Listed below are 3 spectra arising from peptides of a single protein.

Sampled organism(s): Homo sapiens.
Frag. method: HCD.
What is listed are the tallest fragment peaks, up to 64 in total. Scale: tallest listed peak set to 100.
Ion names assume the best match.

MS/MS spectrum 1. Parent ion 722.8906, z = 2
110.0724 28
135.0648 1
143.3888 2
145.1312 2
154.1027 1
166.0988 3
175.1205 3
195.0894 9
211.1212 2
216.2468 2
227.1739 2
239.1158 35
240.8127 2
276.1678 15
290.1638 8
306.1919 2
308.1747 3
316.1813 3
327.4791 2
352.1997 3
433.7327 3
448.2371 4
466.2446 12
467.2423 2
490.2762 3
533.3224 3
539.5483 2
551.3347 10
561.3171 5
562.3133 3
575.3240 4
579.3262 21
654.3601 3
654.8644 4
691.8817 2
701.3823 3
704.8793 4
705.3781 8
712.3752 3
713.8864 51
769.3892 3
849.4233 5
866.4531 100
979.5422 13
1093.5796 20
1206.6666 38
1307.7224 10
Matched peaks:
175.12 → y1
276.17 → y2
575.32 → y5
712.38 → y6
769.39 → y7
866.45 → y8
433.73 → y8++
979.54 → y9
490.28 → y9++
1093.58 → y10
1206.67 → y11
1307.72 → y12
654.36 → y12++
239.12 → b2
352.20 → b3
466.24 → b4
579.33 → b5
849.42 → y8-NH3
448.24 → b4-H2O
561.32 → b5-H2O
211.12 → a2
551.33 → a5
713.89 → prec-H2O++
195.09 → internal GH
308.17 → internal HGL
110.07 → imm(H)
654.86 → y12++ isotope
Proposed peptide: HTLNLPGHGLETR (confidence 0.99)

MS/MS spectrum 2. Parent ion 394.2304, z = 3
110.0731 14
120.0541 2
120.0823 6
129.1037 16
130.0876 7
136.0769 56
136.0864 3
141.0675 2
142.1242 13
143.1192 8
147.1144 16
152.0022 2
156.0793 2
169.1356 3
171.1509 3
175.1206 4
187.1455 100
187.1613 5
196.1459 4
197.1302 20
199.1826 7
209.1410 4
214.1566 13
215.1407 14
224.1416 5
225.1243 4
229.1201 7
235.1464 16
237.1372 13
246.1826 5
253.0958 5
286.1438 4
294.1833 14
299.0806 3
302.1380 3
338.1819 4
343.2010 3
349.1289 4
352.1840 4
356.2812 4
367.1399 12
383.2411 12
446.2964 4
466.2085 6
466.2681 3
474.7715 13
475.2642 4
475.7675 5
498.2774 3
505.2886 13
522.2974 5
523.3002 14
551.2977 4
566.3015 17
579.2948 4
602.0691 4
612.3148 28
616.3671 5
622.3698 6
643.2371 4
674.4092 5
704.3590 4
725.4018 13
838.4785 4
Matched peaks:
147.11 → y1
246.18 → y2
383.24 → y3
498.28 → y4
612.31 → y5
725.40 → y6
838.48 → y7
215.14 → b2
343.20 → b3
129.10 → y1-H2O
130.09 → y1-NH3
474.77 → y8-H2O++
475.26 → y8-NH3++
197.13 → b2-H2O
187.15 → a2
209.14 → internal HV-CO
237.14 → internal HV
253.10 → internal DH
367.14 → internal NDH
466.21 → internal NDHV
110.07 → imm(H)
475.77 → y8-NH3++ isotope
Proposed peptide: TIQLINDHVK (confidence 0.99)

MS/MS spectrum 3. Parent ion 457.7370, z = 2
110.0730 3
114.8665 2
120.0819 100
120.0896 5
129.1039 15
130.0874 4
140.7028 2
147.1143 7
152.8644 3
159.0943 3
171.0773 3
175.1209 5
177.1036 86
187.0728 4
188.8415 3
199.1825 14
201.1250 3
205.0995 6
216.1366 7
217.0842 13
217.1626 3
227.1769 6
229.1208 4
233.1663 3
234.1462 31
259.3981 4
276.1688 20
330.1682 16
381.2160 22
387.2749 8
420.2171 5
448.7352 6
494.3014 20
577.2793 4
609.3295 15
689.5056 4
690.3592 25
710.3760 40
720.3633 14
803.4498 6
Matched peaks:
147.11 → y1
234.15 → y2
381.22 → y3
494.30 → y4
609.33 → y5
710.38 → y6
205.10 → b2
129.10 → y1-H2O
130.09 → y1-NH3
216.14 → y2-H2O
420.22 → y7-H2O++
177.10 → a2
448.74 → prec-H2O++
201.13 → internal DL-CO
217.08 → internal TD
229.12 → internal DL
330.17 → internal TDL
120.08 → imm(F)
Proposed peptide: GFTDLFSK (confidence 0.99)

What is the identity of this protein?
Kallistatin (SERPINA4, P29622).

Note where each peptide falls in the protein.
HTLNLPGHGLETR (126-138), TIQLINDHVK (178-187), GFTDLFSK (337-344).

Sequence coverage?
That is 31 of 427 residues, so 7%.